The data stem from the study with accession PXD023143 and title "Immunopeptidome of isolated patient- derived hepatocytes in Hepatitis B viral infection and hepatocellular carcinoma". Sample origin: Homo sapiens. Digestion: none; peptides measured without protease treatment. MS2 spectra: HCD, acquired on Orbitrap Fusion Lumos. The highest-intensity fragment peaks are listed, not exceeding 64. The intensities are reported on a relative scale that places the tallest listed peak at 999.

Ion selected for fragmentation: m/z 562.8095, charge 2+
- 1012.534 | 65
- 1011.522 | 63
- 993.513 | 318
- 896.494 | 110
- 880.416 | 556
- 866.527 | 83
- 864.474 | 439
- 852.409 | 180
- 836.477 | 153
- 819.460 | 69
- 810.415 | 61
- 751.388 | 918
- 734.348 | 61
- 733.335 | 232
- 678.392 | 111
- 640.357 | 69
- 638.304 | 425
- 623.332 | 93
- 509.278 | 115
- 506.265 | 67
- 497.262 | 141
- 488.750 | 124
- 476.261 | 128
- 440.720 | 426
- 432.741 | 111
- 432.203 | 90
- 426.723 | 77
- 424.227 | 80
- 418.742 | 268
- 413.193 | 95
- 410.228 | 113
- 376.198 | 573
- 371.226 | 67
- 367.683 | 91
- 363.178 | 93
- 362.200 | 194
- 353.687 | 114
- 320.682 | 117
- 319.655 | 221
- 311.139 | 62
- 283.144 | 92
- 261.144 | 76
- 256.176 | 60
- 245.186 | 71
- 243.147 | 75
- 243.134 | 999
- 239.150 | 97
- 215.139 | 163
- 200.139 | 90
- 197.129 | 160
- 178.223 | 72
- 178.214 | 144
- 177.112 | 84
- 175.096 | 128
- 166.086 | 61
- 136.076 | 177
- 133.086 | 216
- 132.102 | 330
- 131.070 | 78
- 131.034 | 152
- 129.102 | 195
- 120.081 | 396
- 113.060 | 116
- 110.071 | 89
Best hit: LPQHFQLEL
Match probability: 99%
PTMs: none
Molecular formula: C53H81N13O14
Calculated monoisotopic mass: 1123.6026 Da
Intensity explained: 51%
Bonds covered: 6 of 8
Protein: EEF1A lysine methyltransferase 3 (EEF1AKMT3, Q96AZ1)
Location: 196-204
Species: Homo sapiens
Order taken from the database: P2-H4
Peak identities:
mz,ion
110.071,imm(H)
120.081,imm(F)
132.102,y1
243.134,y2-H2O
261.144,y2
363.178,PQH internal
367.683,b6-NH3(2+)
376.198,b6(2+)
413.193,QHF internal
424.227,b7-NH3(2+)
432.741,b7(2+)
476.261,b4
488.750,b8-NH3(2+)
497.262,b8(2+)
506.265,y8(2+)
623.332,b5
638.304,PQHFQ internal
751.388,b6
836.477,a7
864.474,b7
993.513,b8
1011.522,y8
1012.534,y8 iso1